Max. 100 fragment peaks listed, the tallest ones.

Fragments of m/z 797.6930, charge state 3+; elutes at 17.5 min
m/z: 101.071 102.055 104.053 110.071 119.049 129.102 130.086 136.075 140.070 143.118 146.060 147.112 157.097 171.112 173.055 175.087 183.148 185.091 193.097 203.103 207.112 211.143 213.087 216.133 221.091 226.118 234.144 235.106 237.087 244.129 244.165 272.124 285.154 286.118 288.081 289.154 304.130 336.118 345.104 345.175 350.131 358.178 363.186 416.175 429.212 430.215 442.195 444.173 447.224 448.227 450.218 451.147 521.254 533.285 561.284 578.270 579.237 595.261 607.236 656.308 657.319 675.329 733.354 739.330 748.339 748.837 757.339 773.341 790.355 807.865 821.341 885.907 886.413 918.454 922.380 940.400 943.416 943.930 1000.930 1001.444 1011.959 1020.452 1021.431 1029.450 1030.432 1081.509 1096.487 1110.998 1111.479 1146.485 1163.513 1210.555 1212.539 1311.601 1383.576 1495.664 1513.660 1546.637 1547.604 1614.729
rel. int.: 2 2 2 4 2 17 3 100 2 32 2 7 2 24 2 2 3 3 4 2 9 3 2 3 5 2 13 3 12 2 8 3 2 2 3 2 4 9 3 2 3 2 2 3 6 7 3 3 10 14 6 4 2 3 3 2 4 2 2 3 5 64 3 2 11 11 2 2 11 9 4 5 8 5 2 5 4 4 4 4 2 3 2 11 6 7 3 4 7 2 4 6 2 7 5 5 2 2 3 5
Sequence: VAYGDDGVTWTEYKDPGSSESK
How sure: 99%
Modifications: none
Error: +0.9 ppm
Explained intensity: 54%
Bond coverage: 12 of 21
Marked peaks: 102.055 (immonium E) | 129.102 (y1-H2O) | 130.086 (y1-NH3) | 136.075 (immonium Y) | 143.118 (a2) | 147.112 (y1) | 157.097 (internal GV) | 171.112 (b2) | 173.055 (internal GD) | 185.091 (internal DP-CO) | 193.097 (internal YG-CO) | 207.112 (internal AY-CO) | 213.087 (internal DP) | 216.133 (y2-H2O) | 221.091 (internal YG) | 234.144 (y2) | 235.106 (internal AY) | 244.129 (internal KD) | 272.124 (internal DGV) | 288.081 (internal GDD) | 336.118 (internal YGD) | 345.104 (internal GDDG) | 345.175 (y3-H2O) | 363.186 (y3) | 450.218 (y4) | 451.147 (internal YGDD) | 748.339 (y13-H2O^2) | 748.837 (y13-NH3^2) | 757.339 (y13^2) | 807.865 (y14^2) | 885.907 (y16^2) | 886.413 (y16^2 M+1) | 943.416 (y17^2) | 1000.930 (y18^2) | 1020.452 (y19-H2O^2) | 1029.450 (y19^2) | 1146.485 (y21^2) | 1495.664 (y13-H2O) | 1513.660 (y13) | 1614.729 (y14)

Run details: Digestion: trypsin. These spectra were measured on Orbitrap Exploris 480.